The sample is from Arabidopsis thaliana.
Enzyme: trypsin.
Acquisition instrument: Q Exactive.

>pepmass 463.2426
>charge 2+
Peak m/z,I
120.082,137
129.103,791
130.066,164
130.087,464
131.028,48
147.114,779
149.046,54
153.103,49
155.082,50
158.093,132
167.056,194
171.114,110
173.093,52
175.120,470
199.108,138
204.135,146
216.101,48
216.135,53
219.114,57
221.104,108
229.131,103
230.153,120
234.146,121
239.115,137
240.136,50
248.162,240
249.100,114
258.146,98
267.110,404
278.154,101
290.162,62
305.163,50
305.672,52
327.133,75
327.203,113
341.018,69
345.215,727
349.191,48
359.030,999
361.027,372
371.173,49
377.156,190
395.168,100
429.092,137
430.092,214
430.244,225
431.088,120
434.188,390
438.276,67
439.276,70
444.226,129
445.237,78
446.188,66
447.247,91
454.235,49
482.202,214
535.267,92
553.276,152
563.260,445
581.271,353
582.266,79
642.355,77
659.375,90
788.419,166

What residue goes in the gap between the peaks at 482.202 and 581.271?
Taking the difference yields 99.069, in agreement with valine (V), residue mass 99.068.

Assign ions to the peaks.
y1-18 129.103; y1-17 130.087; y1 147.114; int(PT-28) 171.114; int(PT) 199.108; int(QS) 216.101; y2-18 230.153; a2 239.115; y2 248.162; b2-18 249.100; b2 267.110; y3-18 327.203; y3 345.215; b3-18 377.156; b3 395.168; parent-18^2 454.235; b4 482.202; a5 553.276; b5-18 563.260; b5 581.271; y6-17 642.355; y6 659.375; y7 788.419

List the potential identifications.
1. HEQSVPTK - confident

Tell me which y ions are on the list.
y1, y2, y3, y6 and y7.

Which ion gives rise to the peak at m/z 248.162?
The m/z 248.162 peak is y2, meaning the last 2 residues (TK), charge 1+.

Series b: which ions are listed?
b2, b3, b4 and b5.

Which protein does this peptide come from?
Monolignol oxidoreductase AtBBE-like 15 (MEE23, O64743), residues 523 to 530; number of other genes with the same peptide: 1.